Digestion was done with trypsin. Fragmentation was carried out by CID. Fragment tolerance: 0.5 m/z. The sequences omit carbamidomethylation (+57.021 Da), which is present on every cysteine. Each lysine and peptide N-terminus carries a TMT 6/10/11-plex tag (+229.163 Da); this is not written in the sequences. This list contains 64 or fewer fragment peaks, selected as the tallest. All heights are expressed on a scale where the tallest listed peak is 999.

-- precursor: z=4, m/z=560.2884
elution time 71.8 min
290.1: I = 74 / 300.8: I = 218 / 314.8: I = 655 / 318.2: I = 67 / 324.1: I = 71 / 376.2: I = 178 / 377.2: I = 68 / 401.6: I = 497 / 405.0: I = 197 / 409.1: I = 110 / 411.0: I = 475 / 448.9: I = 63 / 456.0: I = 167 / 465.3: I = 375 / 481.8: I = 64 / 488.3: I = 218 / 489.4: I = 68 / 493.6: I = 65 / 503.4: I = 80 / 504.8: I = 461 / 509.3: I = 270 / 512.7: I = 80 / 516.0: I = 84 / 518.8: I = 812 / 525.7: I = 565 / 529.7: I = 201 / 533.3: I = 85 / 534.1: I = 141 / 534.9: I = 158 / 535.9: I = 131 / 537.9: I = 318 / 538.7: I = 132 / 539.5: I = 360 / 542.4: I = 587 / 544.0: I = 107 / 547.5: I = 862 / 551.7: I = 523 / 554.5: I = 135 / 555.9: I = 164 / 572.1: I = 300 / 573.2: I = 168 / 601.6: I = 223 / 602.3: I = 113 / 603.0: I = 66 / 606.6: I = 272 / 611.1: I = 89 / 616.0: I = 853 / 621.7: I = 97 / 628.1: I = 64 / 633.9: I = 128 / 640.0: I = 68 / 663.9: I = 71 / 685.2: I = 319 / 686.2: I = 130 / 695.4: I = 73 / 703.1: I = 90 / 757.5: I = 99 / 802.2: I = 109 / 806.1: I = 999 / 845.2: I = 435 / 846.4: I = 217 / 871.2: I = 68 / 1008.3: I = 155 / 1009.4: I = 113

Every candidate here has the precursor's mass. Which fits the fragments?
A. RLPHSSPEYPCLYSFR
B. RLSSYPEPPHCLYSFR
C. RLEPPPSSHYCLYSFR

Candidate C: RLEPPPSSHYCLYSFR. Count the b and y ions that match: 10 for A, 10 for B and 21 for C.

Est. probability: 99%
Annotation: 409.1 (y3) | 572.1 (y4) | 685.2 (y5) | 845.2 (y6) | 1008.3 (y7) | 504.8 (y7++) | 757.5 (y12++) | 806.1 (y13++) | 628.1 (b3) | 314.8 (b3++) | 547.5 (b8++) | 616.0 (b9++) | 411.0 (b9+++) | 465.3 (b10+++) | 518.8 (b11+++) | 555.9 (prec-H2O++++) | 686.2 (y5 13C) | 1009.4 (y7 13C)